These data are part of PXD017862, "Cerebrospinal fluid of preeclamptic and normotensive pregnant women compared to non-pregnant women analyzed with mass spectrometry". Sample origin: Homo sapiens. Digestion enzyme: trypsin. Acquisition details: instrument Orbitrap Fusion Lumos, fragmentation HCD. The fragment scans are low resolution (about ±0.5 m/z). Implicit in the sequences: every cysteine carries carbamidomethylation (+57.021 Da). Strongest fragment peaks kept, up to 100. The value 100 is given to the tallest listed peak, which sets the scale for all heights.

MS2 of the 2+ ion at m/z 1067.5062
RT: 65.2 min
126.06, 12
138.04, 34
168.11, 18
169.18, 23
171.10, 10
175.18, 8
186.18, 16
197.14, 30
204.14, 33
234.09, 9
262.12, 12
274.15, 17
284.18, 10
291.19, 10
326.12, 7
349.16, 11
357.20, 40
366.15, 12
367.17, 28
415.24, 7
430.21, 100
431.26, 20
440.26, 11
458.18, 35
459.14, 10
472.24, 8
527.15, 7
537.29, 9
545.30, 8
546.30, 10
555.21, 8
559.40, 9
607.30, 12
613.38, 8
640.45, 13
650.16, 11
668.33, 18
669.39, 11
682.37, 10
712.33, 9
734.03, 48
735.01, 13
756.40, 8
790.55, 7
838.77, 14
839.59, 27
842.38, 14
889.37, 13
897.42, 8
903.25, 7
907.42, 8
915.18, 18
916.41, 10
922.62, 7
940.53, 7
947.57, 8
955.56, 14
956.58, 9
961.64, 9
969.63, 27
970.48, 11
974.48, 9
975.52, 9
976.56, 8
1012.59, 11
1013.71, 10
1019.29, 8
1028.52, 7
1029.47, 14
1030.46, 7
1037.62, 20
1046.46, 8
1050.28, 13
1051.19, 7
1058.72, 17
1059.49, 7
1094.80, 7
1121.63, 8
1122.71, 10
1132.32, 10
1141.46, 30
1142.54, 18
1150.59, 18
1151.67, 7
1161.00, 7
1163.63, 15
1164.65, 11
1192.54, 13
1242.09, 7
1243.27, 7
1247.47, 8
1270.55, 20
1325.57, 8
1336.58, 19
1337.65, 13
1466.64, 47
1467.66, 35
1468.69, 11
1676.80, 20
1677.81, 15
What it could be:
  PVCTPLPVEGELCHDPASR [0.99]
Modified residues: only the fixed ones
Monoisotopic mass: 2132.9983 Da
Precursor mass error: -0.2 ppm
Matched intensity: 45%
Cleavages seen: 14 of 18
Protein match: Dickkopf-related protein 3 (DKK3, Q9UBP4)
Protein positions: 229-247
Taxon: Homo sapiens
Observed mass: 2132.998 Da
Termini: one end was not made by the enzyme
Residues whose order the peaks leave open: P1-V2, P7-V8, G10-E11, P16-A17
Annotation: a2 169.18, y1 175.18, b2 197.14, y2 262.12, b3 357.20, y4 430.21, y4 M+1 431.26, b4-18 440.26, b4 458.18, b4 M+1 459.14, b5-18 537.29, y5 545.30, b5 555.21, b6 668.33, y6 682.37, y13(2+) 734.03, y14(2+) 790.55, y7 842.38, y16(2+) 889.37, y8 955.56, y8 M+1 956.58, y17(2+) 969.63, precursor-18(2+) 1058.72, y10 1141.46, y10 M+1 1142.54, y11 1270.55, y13 1466.64, y13 M+1 1467.66, y15 1676.80, y15 M+1 1677.81